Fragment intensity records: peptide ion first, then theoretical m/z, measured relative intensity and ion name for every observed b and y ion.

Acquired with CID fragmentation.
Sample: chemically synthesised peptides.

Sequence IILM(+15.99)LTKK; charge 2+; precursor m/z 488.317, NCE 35
147.113 2 y1
227.175 26 b2
275.208 3 y2
340.259 4 b3
375.233 27 y6^2
376.255 5 y3
431.775 22 y7^2
600.379 3 b5
636.375 16 y5
701.427 5 b6
749.459 100 y6
829.522 6 b7
862.543 6 y7

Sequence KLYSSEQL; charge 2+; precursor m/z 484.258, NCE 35
242.186 25 b2
260.160 15 y2
354.682 6 b6^2
389.203 6 y3
405.250 53 b3
418.711 56 b7^2
476.235 40 y4
492.282 12 b4
563.267 25 y5
579.314 11 b5
708.356 48 b6
726.330 16 y6
836.415 100 b7
839.415 1 y7

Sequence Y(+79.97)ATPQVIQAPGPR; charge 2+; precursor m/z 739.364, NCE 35
315.074 3 b2
416.122 9 b3
426.246 23 y4
497.283 16 y5
531.806 100 y10^2
582.330 20 y11^2
625.342 21 y6
641.233 2 b5
837.494 9 y8
853.386 11 b7
965.553 2 y9
981.444 9 b8
1052.481 14 b9
1062.605 22 y10

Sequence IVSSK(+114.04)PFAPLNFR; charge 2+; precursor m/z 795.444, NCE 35
300.192 2 b3
322.187 1 y2
432.740 1 y7^2
436.230 2 y3
602.335 10 y9^2
629.362 24 b5
646.367 41 y5
689.367 25 y11^2
717.404 9 y6
738.902 6 y12^2
864.473 2 y7
873.483 3 b7
944.520 15 b8
961.525 100 y8
1154.657 1 b10
1203.663 2 y9
1377.727 3 y11
1415.768 1 b12

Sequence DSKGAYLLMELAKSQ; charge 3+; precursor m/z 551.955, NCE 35
217.124 3 y4^2
234.108 13 y2
273.666 2 y5^2
331.161 2 b3
338.187 3 y6^2
362.203 43 y3
368.187 2 b7^2
403.707 17 y7^2
424.729 15 b8^2
433.241 79 y4
459.220 4 b5
460.250 6 y8^2
490.250 31 b9^2
516.792 1 y9^2
546.325 8 y5
554.771 2 b10^2
598.323 5 y10^2
611.313 100 b11^2
622.283 5 b6
646.831 71 b12^2
675.367 34 y6
710.879 50 b13^2
735.367 16 b7
754.395 30 b14^2
806.408 12 y7
848.451 36 b8
979.492 7 b9
1108.534 9 b10
1292.656 3 b12

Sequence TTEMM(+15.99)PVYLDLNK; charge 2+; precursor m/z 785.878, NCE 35
261.156 3 y2
332.145 5 b3
374.240 5 y3
463.186 4 b4
489.267 15 y4
554.789 5 y9^2
602.351 17 y5
610.221 19 b5
620.309 6 y10^2
684.831 9 y11^2
707.274 1 b6
735.354 6 y12^2
765.414 35 y6
806.342 11 b7
864.483 3 y7
961.535 100 y8
969.406 9 b8
1082.490 9 b9
1108.571 26 y9
1197.517 7 b10
1239.611 15 y10
1310.601 3 b11
1368.654 5 y11
1424.644 3 b12